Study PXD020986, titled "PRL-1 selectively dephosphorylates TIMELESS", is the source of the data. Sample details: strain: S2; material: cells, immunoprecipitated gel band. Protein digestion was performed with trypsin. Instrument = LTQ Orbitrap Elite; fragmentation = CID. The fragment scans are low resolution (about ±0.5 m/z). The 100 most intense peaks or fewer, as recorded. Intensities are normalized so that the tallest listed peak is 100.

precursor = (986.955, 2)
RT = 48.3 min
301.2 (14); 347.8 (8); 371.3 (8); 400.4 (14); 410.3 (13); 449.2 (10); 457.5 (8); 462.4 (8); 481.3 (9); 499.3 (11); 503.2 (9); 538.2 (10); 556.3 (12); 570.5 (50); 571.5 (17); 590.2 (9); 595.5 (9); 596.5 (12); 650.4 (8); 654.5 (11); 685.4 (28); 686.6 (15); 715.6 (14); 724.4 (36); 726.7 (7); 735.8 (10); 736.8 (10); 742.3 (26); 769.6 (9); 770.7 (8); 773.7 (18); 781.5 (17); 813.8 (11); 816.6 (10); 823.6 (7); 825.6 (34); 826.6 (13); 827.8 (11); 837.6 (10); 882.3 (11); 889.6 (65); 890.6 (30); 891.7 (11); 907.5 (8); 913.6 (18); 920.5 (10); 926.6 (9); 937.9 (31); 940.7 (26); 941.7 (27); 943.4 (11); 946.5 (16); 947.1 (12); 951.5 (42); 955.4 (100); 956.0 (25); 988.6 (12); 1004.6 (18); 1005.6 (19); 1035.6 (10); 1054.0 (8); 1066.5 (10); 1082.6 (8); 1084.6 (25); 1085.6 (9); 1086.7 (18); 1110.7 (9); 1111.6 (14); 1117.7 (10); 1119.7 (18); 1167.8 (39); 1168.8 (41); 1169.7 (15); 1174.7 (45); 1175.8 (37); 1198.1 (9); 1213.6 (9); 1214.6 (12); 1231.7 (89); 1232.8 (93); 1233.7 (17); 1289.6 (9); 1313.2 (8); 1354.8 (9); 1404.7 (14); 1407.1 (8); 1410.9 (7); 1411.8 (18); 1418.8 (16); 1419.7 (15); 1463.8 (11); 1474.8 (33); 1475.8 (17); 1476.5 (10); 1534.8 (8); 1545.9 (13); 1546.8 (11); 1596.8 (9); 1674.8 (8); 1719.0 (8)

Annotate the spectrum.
{"301.2": "y3", "400.4": "y4", "410.3": "b5-H2O", "481.3": "b6-H2O", "499.3": "b6", "556.3": "b7", "570.5": "y6", "571.5": "y6 M+1", "685.4": "y7", "686.6": "y7 M+1", "724.4": "b8-H2O", "742.3": "b8", "773.7": "y16^2", "781.5": "b9-H2O", "889.6": "y9", "890.6": "y9 M+1", "951.5": "b11-H2O", "1004.6": "y10", "1066.5": "b12-H2O", "1084.6": "b12", "1085.6": "b12 M+1", "1117.7": "y11", "1174.7": "y12", "1175.8": "y12 M+1", "1231.7": "y13", "1474.8": "y15", "1475.8": "y15 M+1", "1545.9": "y16", "1546.8": "y16 M+1"}

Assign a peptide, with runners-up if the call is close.
  GPTGDAGWGGIDGM[Oxidation]DGLVGPK: 0.99